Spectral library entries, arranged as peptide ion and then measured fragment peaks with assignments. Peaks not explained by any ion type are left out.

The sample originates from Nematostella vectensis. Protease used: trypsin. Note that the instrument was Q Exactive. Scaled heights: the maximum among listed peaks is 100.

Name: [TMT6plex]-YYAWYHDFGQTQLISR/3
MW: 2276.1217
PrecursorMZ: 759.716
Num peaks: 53
101.071 2 imm. Q
110.071 100 imm. H
112.087 2 imm. R-NH3
120.081 4 imm. F
136.075 38 imm. Y
158.092 2 y1-NH3
159.091 20 imm. W
175.119 11 y1
212.102 1 internal QT-H2O
225.098 1 internal HD-CO
230.113 2 internal QT
230.170 23 intact tag
235.107 2 internal YA
245.124 3 y2-NH3
253.092 19 internal HD
262.150 5 y2
273.133 2 internal YH-CO
301.129 5 internal YH
343.196 2 internal TQL
358.208 1 y3-NH3
359.212 7 y6++
365.238 2 a1
375.233 3 y3
393.233 8 b1
400.162 1 internal HDF
416.155 5 internal YHD
488.318 3 y4
556.296 12 b2
599.339 4 a3
616.379 3 y5
627.332 42 b3
717.424 8 y6
785.416 11 a4
813.410 38 b4
822.379 1 b11-H2O++
845.482 4 y7
902.502 20 y8
976.473 24 b5
1031.559 2 y9-H2O
1049.571 24 y9
1085.536 2 a6
1113.533 3 b6
1146.588 1 y10-H2O
1164.598 25 y10
1228.559 19 b7
1283.639 2 y11-H2O
1301.656 10 y11
1347.628 2 a8
1375.623 2 b8
1432.656 2 b9
1464.727 1 y12
1532.711 1 a10
1560.706 2 b10
Assignment confidence: high

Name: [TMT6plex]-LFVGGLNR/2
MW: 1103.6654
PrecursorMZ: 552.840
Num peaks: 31
112.086 9 imm. R-NH3
120.080 6 imm. F
157.108 2 y1-H2O
158.092 9 y1-NH3
175.118 35 y1
228.133 4 internal GGL
230.169 100 intact tag
272.134 15 y2-NH3
289.160 3 y2
315.257 17 a1
342.176 1 internal GGLN
343.252 25 b1
361.186 2 internal FVGG
385.217 2 y3-NH3
459.266 2 y4
462.325 4 a2
490.321 22 b2
499.260 4 y5-NH3
516.287 12 y5
561.393 3 a3
589.388 11 b3
598.327 2 y6-NH3
615.354 8 y6
628.397 7 b4-H2O
646.409 10 b4
675.436 2 a5
703.430 35 b5
745.393 3 y7-NH3
762.422 29 y7
788.519 7 a6
816.514 10 b6
Assignment confidence: high